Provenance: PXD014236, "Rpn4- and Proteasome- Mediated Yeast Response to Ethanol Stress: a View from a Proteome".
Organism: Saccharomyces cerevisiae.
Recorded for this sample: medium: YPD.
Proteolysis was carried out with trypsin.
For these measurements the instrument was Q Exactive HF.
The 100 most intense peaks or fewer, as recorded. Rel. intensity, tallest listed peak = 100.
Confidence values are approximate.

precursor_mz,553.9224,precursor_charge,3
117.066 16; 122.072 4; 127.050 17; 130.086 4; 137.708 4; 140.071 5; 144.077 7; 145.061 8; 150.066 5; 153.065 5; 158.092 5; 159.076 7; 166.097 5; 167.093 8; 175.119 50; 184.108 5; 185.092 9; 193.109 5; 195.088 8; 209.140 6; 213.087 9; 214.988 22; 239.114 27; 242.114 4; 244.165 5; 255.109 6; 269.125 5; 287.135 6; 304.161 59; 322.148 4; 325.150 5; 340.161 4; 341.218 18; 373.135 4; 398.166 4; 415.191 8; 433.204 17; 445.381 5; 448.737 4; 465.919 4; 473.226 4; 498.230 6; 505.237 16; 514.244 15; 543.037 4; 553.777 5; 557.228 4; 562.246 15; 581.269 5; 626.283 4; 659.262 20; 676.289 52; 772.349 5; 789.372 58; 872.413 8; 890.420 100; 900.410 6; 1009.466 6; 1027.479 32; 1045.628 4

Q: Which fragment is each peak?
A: y1 at 175.119, y2 at 304.161, y3 at 433.204, y4 at 562.246, y5 at 676.289, y6 at 789.372, y7 at 890.420, y8 at 1027.479, y8++ at 514.244, b2 at 145.061, y1-NH3 at 158.092, y2-NH3 at 287.135, y3-H2O at 415.191, y5-NH3 at 659.262, y6-NH3 at 772.349, y7-H2O at 872.413, y8-H2O at 1009.466, y8-H2O++ at 505.237, b2-H2O at 127.050, b3-H2O at 255.109, a2 at 117.066, internal TG at 159.076, internal TH at 239.114, internal TTH-H2O at 322.148, internal TTH at 340.161, internal NEE at 373.135

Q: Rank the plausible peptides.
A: {"GSQTGTTHTINEEER": "high"}

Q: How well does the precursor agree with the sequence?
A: Error -2.5 ppm vs. calculated m/z 553.9238.